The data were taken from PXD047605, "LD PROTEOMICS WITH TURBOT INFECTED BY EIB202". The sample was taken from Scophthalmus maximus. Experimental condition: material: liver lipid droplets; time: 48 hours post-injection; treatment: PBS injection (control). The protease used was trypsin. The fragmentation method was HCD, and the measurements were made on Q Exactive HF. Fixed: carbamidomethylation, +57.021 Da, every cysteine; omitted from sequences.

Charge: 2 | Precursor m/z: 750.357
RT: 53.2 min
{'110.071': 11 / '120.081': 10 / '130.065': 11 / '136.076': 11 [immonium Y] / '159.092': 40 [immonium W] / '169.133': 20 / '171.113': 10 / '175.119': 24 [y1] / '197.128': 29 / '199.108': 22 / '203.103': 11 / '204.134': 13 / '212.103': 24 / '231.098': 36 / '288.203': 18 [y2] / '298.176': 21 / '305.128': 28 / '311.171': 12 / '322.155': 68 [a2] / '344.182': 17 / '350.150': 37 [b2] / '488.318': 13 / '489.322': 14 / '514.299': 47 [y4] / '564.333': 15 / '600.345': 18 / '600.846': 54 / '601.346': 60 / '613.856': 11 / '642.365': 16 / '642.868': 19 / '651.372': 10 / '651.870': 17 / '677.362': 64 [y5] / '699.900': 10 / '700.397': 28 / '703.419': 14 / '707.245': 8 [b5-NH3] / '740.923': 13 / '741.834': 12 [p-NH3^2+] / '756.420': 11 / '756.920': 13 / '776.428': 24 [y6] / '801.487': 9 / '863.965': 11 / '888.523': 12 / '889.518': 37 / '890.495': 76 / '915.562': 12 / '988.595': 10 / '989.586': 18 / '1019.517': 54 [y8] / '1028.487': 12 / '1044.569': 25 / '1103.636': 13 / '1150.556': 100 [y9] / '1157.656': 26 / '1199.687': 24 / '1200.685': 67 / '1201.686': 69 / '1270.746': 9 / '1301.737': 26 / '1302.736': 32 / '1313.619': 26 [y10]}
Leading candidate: WYMENVYPELR (prob. 99%)
Elemental formula: C70H98N16O19S
Share of listed intensity explained: 33%
Measured neutral mass: 1498.699 Da
Probable co-eluting peptide: TEILENNALSVLGK [z=2] - 204.13 is y2, 231.10 is b2, 344.18 is b3, 801.49 is y8, 1044.57 is y10, 1157.66 is y11